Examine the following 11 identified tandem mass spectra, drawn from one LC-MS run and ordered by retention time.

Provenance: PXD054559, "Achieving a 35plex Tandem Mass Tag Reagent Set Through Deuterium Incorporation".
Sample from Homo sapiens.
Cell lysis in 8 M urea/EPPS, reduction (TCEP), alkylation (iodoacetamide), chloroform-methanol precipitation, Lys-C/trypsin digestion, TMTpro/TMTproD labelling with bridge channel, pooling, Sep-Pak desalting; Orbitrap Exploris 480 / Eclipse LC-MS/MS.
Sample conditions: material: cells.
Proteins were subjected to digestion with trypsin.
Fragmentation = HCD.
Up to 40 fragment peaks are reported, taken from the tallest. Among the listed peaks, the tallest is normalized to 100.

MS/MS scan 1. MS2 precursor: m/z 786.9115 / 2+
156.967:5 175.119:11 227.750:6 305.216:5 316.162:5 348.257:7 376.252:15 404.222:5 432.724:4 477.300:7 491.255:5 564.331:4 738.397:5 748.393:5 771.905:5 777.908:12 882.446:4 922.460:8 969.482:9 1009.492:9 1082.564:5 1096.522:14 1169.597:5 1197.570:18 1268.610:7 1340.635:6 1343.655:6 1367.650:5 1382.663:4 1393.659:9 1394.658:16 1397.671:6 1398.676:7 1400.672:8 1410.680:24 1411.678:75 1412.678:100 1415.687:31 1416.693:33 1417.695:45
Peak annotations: [(175.119, "y1"), (404.222, "y4"), (491.255, "y5"), (748.393, "y8"), (922.460, "y10"), (1009.492, "y11"), (1096.522, "y12"), (1197.570, "y13"), (376.252, "b1"), (477.300, "b2"), (564.331, "b3"), (738.397, "b5"), (882.446, "b7"), (969.482, "b8"), (1082.564, "b9"), (1169.597, "b10"), (316.162, "y3-NH3"), (348.257, "a1"), (777.908, "parent-H2O²⁺"), (305.216, "cleaved tag")]
Top hit: (tmtpro)-ATSSSSGSLSATGR (0.99)
Modified residues: a TMTpro tag on the N-terminus
Cleavages seen: 11 of 13
Source protein: Lamin-B2 (LMNB2, Q03252)

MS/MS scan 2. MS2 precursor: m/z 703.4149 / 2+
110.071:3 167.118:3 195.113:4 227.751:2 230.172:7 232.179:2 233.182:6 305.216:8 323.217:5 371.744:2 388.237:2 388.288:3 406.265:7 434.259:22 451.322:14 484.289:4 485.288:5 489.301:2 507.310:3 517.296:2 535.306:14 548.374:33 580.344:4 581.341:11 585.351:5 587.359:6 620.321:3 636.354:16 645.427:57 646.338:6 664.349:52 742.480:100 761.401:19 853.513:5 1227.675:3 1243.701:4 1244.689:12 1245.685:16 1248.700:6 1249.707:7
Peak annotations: [(451.322, "y1"), (548.374, "y2"), (645.427, "y3"), (742.480, "y4"), (371.744, "y4²⁺"), (434.259, "b1"), (535.306, "b2"), (664.349, "b3"), (761.401, "b4"), (853.513, "y5-H2O"), (517.296, "b2-H2O"), (646.338, "b3-H2O"), (406.265, "a1"), (507.310, "a2"), (636.354, "a3"), (167.118, "int. PP-CO"), (195.113, "int. PP"), (305.216, "cleaved tag")]
Top hit: (tmtpro)-ETEPPPK(tmtpro) (0.99)
Modified residues: a TMTpro tag on the N-terminus and a TMTpro tag on K7
Cleavages seen: 6 of 6
Source protein: DNA ligase 1 (LIG1, P18858)

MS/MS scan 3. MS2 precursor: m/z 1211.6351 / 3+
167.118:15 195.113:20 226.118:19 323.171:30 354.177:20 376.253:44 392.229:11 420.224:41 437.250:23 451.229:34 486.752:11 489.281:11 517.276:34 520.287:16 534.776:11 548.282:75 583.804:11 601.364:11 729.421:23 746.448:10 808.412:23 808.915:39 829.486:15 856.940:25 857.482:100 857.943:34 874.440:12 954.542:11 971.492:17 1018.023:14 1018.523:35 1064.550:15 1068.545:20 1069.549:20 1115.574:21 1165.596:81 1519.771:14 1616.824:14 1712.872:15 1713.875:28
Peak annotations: [(874.440, "y8"), (971.492, "y9"), (1068.545, "y10"), (534.776, "y10²⁺"), (1165.596, "y11"), (808.412, "y15²⁺"), (1712.872, "y16"), (856.940, "y16²⁺"), (1018.023, "y19²⁺"), (376.253, "b1"), (601.364, "b3"), (729.421, "b4"), (857.482, "b5"), (829.486, "a5"), (323.171, "int. QPP"), (354.177, "int. PQQ"), (420.224, "int. QPPP"), (451.229, "int. QQPP"), (517.276, "int. PPPPQ"), (548.282, "int. PPPQQ"), (808.915, "y15²⁺ isotope"), (1018.523, "y19²⁺ isotope"), (1069.549, "y10 isotope"), (1713.875, "y16 isotope")]
Top hit: (tmtpro)-APQQQPPPQQPPPPQPPPQQPPPPPSYSPAR (0.90)
Modified residues: a TMTpro tag on the N-terminus
Cleavages seen: 11 of 30
Source protein: Heterogeneous nuclear ribonucleoprotein U-like protein 1 (HNRNPUL1, Q9BUJ2)

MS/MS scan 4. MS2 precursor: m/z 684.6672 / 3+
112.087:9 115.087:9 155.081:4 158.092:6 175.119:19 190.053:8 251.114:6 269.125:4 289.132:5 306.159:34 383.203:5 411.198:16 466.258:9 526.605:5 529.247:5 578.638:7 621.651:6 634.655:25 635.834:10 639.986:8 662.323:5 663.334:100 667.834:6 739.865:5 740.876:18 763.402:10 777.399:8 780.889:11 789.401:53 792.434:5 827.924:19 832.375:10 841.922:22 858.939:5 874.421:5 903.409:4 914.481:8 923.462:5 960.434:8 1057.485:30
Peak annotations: [(175.119, "y1"), (306.159, "y2"), (832.375, "y7"), (903.409, "y8"), (960.434, "y9"), (1057.485, "y10"), (529.247, "y10²⁺"), (740.876, "y14²⁺"), (789.401, "y15²⁺"), (526.605, "y15³⁺"), (578.638, "y16³⁺"), (621.651, "y17³⁺"), (190.053, "b1"), (667.834, "b13²⁺"), (158.092, "y1-NH3"), (289.132, "y2-NH3"), (780.889, "y15-NH3²⁺"), (858.939, "y16-NH3²⁺"), (923.462, "y17-NH3²⁺"), (662.323, "b6-CH4SO"), (411.198, "b7-H2O²⁺"), (663.334, "parent-CH4SO³⁺"), (155.081, "int. PG"), (383.203, "int. ERP"), (112.087, "imm(R-NH3)")]
Top hit: (ac)-M(ox)ERPPGLRPGAGGPWEMR (0.99)
Modified residues: acetylation on the N-terminus and oxidation on M1
Cleavages seen: 11 of 17
Source protein: Inhibitor of nuclear factor kappa-B kinase subunit alpha (CHUK, O15111)

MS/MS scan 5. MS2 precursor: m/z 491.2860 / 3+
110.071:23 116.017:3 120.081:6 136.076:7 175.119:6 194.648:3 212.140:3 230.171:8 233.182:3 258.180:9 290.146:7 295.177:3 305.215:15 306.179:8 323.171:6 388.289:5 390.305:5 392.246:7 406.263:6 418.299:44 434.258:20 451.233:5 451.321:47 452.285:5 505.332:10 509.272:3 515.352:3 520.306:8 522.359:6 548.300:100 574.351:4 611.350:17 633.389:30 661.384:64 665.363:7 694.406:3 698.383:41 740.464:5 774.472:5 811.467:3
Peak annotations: [(451.321, "y1"), (611.350, "y2"), (306.179, "y2²⁺"), (698.383, "y3"), (811.467, "y4"), (434.258, "b1"), (548.300, "b2"), (661.384, "b3"), (774.472, "b4"), (406.263, "a1"), (520.306, "a2"), (633.389, "a3"), (305.215, "cleaved tag")]
Top hit: (tmtpro)-ENLLSC(cam)K(tmtpro) (0.99)
Modified residues: a TMTpro tag on the N-terminus, carbamidomethylation on C6 and a TMTpro tag on K7
Cleavages seen: 6 of 6
Source protein: Exocyst complex component 4 (EXOC4, Q96A65)

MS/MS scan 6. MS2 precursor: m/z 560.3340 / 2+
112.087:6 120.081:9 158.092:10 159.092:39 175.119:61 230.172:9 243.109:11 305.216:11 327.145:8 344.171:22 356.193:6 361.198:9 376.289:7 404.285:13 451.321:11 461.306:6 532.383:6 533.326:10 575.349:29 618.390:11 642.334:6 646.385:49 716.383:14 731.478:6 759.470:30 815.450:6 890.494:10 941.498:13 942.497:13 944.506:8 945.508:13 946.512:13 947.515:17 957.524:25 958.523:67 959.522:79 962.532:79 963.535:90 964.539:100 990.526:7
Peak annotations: [(175.119, "y1"), (361.198, "y2"), (716.383, "y6"), (404.285, "b1"), (461.306, "b2"), (575.349, "b3"), (646.385, "b4"), (759.470, "b5"), (158.092, "y1-NH3"), (344.171, "y2-NH3"), (642.334, "y5-NH3"), (376.289, "a1"), (618.390, "a4"), (731.478, "a5"), (243.109, "int. GNA"), (356.193, "int. GNAL"), (112.087, "imm(R-NH3)"), (159.092, "imm(W)"), (305.216, "cleaved tag")]
Top hit: (tmtpro)-VGNALWR (0.99)
Modified residues: a TMTpro tag on the N-terminus
Cleavages seen: 6 of 6
Source protein: Nuclear pore complex protein Nup205 (NUP205, Q92621)

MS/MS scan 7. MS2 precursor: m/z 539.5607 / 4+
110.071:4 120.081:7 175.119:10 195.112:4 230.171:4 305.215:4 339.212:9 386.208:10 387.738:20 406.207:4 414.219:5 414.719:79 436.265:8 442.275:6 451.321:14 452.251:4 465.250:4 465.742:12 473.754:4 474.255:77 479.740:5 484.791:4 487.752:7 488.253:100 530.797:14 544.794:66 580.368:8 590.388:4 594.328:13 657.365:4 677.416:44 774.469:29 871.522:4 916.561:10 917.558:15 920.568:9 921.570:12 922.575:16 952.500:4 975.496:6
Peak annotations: [(451.321, "y1"), (580.368, "y2"), (677.416, "y3"), (339.212, "y3²⁺"), (774.469, "y4"), (387.738, "y4²⁺"), (871.522, "y5"), (436.265, "y5²⁺"), (484.791, "y6²⁺"), (442.275, "b1"), (657.365, "b3"), (386.208, "b4²⁺"), (414.719, "b5²⁺"), (975.496, "b6"), (488.253, "b6²⁺"), (544.794, "b7²⁺"), (594.328, "b8²⁺"), (406.207, "b5-NH3²⁺"), (479.740, "b6-NH3²⁺"), (195.112, "int. PP"), (110.071, "imm(H)"), (120.081, "imm(F)"), (305.215, "cleaved tag")]
Top hit: (tmtpro)-HSQNGFIVPPPPEK(tmtpro) (0.99)
Modified residues: a TMTpro tag on the N-terminus and a TMTpro tag on K14
Cleavages seen: 12 of 13
Source protein: Sorting nexin-1 (SNX1, Q13596)

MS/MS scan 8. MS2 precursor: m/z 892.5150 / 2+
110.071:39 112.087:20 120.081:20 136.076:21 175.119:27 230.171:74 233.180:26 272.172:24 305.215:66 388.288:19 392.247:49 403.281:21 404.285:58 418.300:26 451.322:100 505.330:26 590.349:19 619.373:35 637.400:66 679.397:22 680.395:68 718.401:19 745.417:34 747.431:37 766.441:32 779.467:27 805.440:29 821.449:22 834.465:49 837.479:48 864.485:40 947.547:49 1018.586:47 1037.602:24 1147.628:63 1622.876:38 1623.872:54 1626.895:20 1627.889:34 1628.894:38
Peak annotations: [(451.322, "y1"), (637.400, "y2"), (766.441, "y3"), (837.479, "y4"), (1037.602, "y6"), (392.247, "b1"), (505.330, "b2"), (619.373, "b3"), (747.431, "b4"), (834.465, "b5"), (947.547, "b6"), (1018.586, "b7"), (1147.628, "b8"), (305.215, "cleaved tag")]
Top hit: (tmtpro)-SLNQSLAEWK(tmtpro) (0.99)
Modified residues: a TMTpro tag on the N-terminus and a TMTpro tag on K10
Cleavages seen: 9 of 9
Source protein: Sodium/potassium-transporting ATPase subunit beta-3 (ATP1B3, P54709)

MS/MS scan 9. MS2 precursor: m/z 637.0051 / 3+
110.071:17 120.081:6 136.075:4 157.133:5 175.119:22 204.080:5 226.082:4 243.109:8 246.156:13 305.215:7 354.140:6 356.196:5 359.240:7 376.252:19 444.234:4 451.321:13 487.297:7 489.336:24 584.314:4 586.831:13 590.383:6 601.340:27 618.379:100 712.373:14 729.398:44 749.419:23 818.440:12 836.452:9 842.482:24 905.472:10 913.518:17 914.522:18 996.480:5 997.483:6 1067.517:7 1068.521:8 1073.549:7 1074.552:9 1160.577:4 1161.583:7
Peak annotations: [(175.119, "y1"), (246.156, "y2"), (359.240, "y3"), (487.297, "y4"), (601.340, "y5"), (729.398, "y6"), (842.482, "y7"), (913.518, "y8"), (1073.549, "y9"), (1160.577, "y10"), (376.252, "b1"), (489.336, "b2"), (618.379, "b3"), (749.419, "b4"), (836.452, "b5"), (996.480, "b6"), (1067.517, "b7"), (584.314, "y5-NH3"), (712.373, "y6-NH3"), (818.440, "b5-H2O"), (590.383, "a3"), (243.109, "int. QN"), (305.215, "cleaved tag"), (914.522, "y8 isotope"), (997.483, "b6 isotope"), (1068.521, "b7 isotope")]
Top hit: (tmtpro)-ALEMSC(cam)AIQNQLAR (0.99)
Modified residues: a TMTpro tag on the N-terminus and carbamidomethylation on C6
Cleavages seen: 13 of 13

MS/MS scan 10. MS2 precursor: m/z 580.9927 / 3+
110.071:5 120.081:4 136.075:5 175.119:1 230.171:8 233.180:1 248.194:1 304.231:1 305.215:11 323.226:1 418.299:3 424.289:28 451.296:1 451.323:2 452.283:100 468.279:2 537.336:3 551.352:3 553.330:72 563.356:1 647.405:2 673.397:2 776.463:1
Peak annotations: [(175.119, "y1"), (673.397, "y6"), (452.283, "b1"), (551.352, "b2"), (776.463, "b5"), (424.289, "a1"), (120.081, "imm(F)"), (136.075, "imm(Y)"), (305.215, "cleaved tag")]
Top hit: (tmtpro)-FVPAGYESALQVR (0.90)
Modified residues: a TMTpro tag on the N-terminus
Cleavages seen: 5 of 12
Source protein: Serine/threonine-protein kinase ATR (ATR, Q13535)

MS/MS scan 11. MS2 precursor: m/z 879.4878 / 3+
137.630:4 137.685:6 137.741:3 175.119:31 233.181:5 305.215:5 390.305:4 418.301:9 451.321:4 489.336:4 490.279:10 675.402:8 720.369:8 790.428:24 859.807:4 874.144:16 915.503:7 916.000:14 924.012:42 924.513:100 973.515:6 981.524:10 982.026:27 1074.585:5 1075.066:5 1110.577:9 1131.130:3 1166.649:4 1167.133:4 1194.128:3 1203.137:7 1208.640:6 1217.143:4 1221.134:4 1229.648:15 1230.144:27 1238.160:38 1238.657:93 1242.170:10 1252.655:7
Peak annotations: [(175.119, "y1"), (490.279, "y4"), (720.369, "y6"), (924.012, "y12²⁺"), (981.524, "y13²⁺"), (418.301, "b1"), (489.336, "b2"), (675.402, "b4"), (790.428, "b5"), (915.503, "y12-NH3²⁺"), (390.305, "a1"), (305.215, "cleaved tag"), (916.000, "y12-NH3²⁺ isotope")]
Top hit: (tmtpro)-LAADDFRVK(tmtpro)YETELAMR (0.90)
Modified residues: a TMTpro tag on the N-terminus and a TMTpro tag on K9
Cleavages seen: 7 of 16
Source protein: Keratin, type I cytoskeletal 18 (KRT18, P05783)